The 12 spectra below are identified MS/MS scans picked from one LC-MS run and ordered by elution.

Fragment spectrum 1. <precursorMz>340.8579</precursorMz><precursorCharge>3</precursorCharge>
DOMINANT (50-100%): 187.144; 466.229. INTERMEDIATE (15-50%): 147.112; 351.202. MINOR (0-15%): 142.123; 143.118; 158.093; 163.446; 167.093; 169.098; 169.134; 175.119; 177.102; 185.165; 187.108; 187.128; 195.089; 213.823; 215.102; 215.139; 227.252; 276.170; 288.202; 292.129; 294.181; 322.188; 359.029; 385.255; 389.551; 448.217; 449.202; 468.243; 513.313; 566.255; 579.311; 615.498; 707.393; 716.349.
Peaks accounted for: 158.093 y1-NH3, 175.119 y1, 187.108 a2, 215.102 b2, 288.202 y2, 385.255 y3, 513.313 y4, 707.393 y6
Suggested sequence: VDVGHQPLR, 0.90
Organism: Rattus norvegicus

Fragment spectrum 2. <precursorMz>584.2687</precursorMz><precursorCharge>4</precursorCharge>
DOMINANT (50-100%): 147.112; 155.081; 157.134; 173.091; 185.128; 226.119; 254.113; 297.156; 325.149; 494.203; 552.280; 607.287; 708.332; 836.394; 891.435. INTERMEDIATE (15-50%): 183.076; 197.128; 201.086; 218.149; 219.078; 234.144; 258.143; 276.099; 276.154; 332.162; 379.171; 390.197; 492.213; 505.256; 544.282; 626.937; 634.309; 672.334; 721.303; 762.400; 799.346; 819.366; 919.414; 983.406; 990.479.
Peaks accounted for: 147.112 y1, 173.091 a2, 183.076 b2-H2O, 201.086 b2, 254.113 b3-H2O, 258.143 y2-H2O, 276.154 y2, 325.149 b4-H2O, 505.256 y4, 626.937 y17^3, 634.309 y5, 762.400 y6, 799.346 y14^2, 891.435 y7
Suggested sequence: EAAALGSHGSC[+57.0215]SSEVEKETQEK, 0.90
Organism: Rattus norvegicus
Another precursor seems to contribute: IAM[+15.9949]QTLDM[+15.9949]GR (2+, m/z 584.28): 185.128 b2, 332.162 b3, 494.203 y4, 607.287 y5, 708.332 y6, 836.394 y7

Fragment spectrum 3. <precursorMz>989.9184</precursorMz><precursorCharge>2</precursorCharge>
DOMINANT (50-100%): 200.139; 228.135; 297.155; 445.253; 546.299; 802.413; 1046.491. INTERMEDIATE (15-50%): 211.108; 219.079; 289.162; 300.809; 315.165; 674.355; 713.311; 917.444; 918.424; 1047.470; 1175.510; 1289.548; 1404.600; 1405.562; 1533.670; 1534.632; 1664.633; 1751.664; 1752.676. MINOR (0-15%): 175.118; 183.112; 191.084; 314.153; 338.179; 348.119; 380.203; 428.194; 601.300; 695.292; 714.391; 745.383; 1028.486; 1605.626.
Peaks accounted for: 175.118 y1, 191.084 internal-SM-CO, 200.139 a2, 211.108 b2-NH3, 219.079 internal-SM, 228.135 b2, 289.162 y2, 297.155 b3-H2O, 315.165 b3, 428.194 b4-H2O, 445.253 y4, 546.299 y5, 674.355 y6, 745.383 y7, 802.413 y8, 917.444 y9, 1028.486 y10-H2O, 1046.491 y10, 1175.510 y11, 1289.548 y12, 1404.600 y13
Suggested sequence: NLSMEDNEEDGAQTGVNR, 0.90
Organism: Rattus norvegicus

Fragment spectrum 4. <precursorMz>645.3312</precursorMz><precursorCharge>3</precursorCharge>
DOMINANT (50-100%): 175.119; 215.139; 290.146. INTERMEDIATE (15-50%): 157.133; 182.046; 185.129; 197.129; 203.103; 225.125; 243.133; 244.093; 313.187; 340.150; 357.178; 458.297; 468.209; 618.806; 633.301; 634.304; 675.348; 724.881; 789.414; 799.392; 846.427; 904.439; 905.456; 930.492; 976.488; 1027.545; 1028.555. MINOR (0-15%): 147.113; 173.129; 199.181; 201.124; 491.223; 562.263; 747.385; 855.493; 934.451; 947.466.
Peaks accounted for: 173.129 internal-SL-CO, 175.119 y1, 201.124 internal-SL, 215.139 a2, 225.125 b2-H2O, 243.133 b2, 244.093 internal-DQ, 290.146 y2, 340.150 b3-H2O, 357.178 internal-IDQ, 468.209 b4-H2O, 618.806 y11^2, 675.348 y12^2, 724.881 y13^2, 799.392 y7, 846.427 y15^2
Suggested sequence: EIDQVIGSHRPPSLDDR, 0.90

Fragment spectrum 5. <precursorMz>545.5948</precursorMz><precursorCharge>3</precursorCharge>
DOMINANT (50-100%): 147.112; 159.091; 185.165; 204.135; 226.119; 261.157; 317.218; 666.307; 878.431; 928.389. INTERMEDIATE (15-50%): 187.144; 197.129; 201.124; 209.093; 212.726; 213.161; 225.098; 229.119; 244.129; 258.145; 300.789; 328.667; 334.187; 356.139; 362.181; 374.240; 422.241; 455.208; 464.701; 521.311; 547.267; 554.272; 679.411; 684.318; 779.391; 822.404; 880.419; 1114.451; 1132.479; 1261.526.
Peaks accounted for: 147.112 y1, 159.091 imm. W, 197.129 a2, 244.129 y2-NH3, 261.157 y2, 334.187 a3, 362.181 b3, 374.240 y3, 464.701 b8^2, 521.311 y4, 547.267 b5, 666.307 b6-H2O, 684.318 b6, 822.404 y6, 928.389 b8, 1114.451 b9, 1261.526 b10
Suggested sequence: [-17.0265]-QLHGQHEDWFINK, 0.99
Organism: Rattus norvegicus

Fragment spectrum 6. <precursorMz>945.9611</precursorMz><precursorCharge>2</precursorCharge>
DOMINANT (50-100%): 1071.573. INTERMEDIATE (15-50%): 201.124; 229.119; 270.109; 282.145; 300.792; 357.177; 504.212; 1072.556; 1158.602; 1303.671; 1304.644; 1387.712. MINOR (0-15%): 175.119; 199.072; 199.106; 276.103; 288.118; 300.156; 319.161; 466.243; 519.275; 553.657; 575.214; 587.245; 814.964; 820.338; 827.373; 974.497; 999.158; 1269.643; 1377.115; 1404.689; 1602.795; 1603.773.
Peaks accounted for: 201.124 a2, 229.119 b2, 276.103 internal-QM[+15.9949], 282.145 internal-SPP, 319.161 y3, 357.177 b3, 504.212 b4, 519.275 y5, 587.245 b5-H2O, 820.338 b7, 974.497 y10, 1071.573 y11, 1158.602 y12, 1269.643 y13-NH3, 1387.712 y14
Suggested sequence: DIQM[+15.9949]TQSPPSLSASLGDK, 0.90

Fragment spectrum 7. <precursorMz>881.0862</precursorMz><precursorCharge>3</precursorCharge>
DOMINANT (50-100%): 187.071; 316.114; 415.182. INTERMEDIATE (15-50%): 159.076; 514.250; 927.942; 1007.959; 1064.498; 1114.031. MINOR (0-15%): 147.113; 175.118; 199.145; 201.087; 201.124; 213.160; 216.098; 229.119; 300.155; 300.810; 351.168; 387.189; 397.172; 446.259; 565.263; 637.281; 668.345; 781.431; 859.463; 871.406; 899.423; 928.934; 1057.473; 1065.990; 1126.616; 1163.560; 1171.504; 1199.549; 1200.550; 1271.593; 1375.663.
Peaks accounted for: 159.076 a2, 175.118 y1, 187.071 b2, 199.145 internal-VV, 201.087 internal-AE, 201.124 internal-EV-CO, 213.160 internal-VL, 216.098 internal-SQ, 229.119 internal-EV, 300.155 internal-AEV, 316.114 b3, 387.189 a4, 397.172 b4-H2O, 415.182 b4, 514.250 b5, 899.423 y16^2, 927.942 y17^2, 1007.959 y18^2, 1064.498 y19^2, 1114.031 y20^2, 1163.560 y21^2
Suggested sequence: DAEVVLC[+57.0215]GGTESMSQSPYSVRNVR, 0.90
Organism: Rattus norvegicus

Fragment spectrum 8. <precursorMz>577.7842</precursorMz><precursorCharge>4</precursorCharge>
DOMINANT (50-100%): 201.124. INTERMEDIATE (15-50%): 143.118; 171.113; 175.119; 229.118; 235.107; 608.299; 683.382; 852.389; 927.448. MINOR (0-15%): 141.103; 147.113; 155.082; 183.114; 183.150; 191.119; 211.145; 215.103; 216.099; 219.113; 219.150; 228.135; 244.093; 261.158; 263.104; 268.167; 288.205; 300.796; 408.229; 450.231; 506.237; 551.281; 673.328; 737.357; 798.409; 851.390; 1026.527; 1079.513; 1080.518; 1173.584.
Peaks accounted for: 147.113 y1, 201.124 a2, 229.118 b2, 683.382 y6, 798.409 y7, 927.448 y8, 1026.527 y9, 1173.584 y10
Suggested sequence: DLVDFASTSQAFVEDPSSHKK, 0.90

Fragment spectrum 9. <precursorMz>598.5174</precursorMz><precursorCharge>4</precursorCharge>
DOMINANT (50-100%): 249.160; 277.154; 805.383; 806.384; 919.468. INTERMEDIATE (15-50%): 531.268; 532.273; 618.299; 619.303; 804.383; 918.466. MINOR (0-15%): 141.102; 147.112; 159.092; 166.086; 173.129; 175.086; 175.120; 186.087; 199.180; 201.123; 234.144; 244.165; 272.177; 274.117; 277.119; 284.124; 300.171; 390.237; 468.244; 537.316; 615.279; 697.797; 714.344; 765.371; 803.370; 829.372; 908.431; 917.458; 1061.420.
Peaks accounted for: 147.112 y1, 159.092 imm. W, 234.144 y2, 468.244 y4, 615.279 y5, 697.797 b11^2, 714.344 y6, 765.371 y7-CH4SO, 829.372 y7
Suggested sequence: FWAHEHWGLDDPADVM[+15.9949]SFSK, 0.90
Organism: Rattus norvegicus
Another precursor seems to contribute: YIIWSPVC[+57.0215]R (2+, m/z 597.31): 175.120 y1, 277.154 b2, 390.237 b3, 531.268 y4, 618.299 y5, 804.383 y6, 917.458 y7

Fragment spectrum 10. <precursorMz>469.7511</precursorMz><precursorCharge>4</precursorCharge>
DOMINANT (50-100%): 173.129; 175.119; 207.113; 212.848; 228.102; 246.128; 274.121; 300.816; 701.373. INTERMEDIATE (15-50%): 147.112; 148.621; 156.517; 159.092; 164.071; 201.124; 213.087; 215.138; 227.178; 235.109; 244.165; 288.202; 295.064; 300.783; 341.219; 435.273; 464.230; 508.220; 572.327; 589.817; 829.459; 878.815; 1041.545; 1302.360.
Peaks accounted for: 175.119 y1, 207.113 a2, 235.109 b2, 288.202 y2, 435.273 y3, 464.230 y7-NH3^2, 508.220 b4, 572.327 y4, 701.373 y5, 829.459 y6, 1041.545 y8
Suggested sequence: FSLC[+57.0215]ILTPDKEHFIR, 0.99
Organism: Rattus norvegicus

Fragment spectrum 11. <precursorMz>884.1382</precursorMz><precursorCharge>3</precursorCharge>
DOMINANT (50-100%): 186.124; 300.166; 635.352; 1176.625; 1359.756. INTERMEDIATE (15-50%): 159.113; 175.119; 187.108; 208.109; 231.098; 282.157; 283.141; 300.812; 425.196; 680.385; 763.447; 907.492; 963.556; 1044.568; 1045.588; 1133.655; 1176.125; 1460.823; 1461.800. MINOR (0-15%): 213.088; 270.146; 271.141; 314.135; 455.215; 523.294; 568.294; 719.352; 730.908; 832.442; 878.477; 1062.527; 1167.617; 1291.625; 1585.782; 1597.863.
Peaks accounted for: 175.119 y1, 186.124 b2, 282.157 b3-H2O, 283.141 b3-NH3, 300.166 b3, 425.196 internal-WHT, 455.215 internal-PEDL, 568.294 internal-PEDLI, 635.352 y5, 680.385 y12^2, 730.908 y13^2, 763.447 y6, 963.556 y8, 1167.617 y20-NH3^2, 1176.125 y20^2, 1176.625 y20^2 isotope, 1359.756 y12, 1460.823 y13, 1597.863 y14
Suggested sequence: GKNPEDLIWHTPEGISIKPLYSR, 0.90
Organism: Rattus norvegicus

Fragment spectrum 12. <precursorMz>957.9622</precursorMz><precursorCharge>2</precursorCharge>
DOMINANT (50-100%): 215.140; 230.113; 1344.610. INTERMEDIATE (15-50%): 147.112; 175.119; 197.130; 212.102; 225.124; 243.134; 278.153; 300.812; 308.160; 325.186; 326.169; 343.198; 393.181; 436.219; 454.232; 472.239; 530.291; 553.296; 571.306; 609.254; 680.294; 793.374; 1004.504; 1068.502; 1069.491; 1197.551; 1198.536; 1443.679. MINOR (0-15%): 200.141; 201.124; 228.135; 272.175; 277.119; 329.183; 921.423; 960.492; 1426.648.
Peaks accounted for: 147.112 y1, 200.141 internal-QV-CO, 212.102 internal-TQ-H2O, 215.140 a2, 225.124 b2-H2O, 228.135 internal-QV, 230.113 internal-TQ, 243.134 b2, 277.119 internal-FE, 278.153 y2, 325.186 internal-LTQ-H2O, 326.169 b3-H2O, 329.183 internal-TQV, 343.198 internal-LTQ, 393.181 y3, 454.232 b4-H2O, 472.239 b4, 553.296 b5-H2O, 571.306 b5, 609.254 y5, 680.294 y6, 793.374 y7, 921.423 y8, 1068.502 y9, 1197.551 y10, 1344.610 y11, 1426.648 y12-NH3, 1443.679 y12
Suggested sequence: ELTQVFEFQLASEDMK, 0.99
Organism: Rattus norvegicus

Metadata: The sample comes from Rattus norvegicus. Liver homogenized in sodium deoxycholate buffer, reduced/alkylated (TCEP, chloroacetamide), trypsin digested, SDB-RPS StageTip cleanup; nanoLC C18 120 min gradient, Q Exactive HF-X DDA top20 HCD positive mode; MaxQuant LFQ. Recorded for this sample: strain: Sprague-Dawley; material: liver; treatment: disulfiram; dose: 100 mg/kg body weight; medium: standard diet; time: 12 weeks. The proteins underwent trypsin digestion. Fragmentation = HCD.